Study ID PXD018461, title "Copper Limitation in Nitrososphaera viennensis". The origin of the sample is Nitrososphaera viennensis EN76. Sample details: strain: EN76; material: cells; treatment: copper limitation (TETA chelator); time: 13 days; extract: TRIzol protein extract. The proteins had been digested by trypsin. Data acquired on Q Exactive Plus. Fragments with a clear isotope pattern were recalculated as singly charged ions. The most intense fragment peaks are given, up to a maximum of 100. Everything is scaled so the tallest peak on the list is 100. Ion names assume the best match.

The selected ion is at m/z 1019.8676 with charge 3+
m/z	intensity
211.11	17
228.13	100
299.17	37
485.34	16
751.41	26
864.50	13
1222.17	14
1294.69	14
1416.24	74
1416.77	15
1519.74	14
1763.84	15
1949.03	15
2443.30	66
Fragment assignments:
211.11  b2-NH3
228.13  b2
299.17  b3
751.41  y6
864.50  y7
2443.30  y23
Suggested sequence: VQAGTSAPVDLAIDSLDNGGQALIFAETRK, toss-up
Measured neutral mass: 3056.581 Da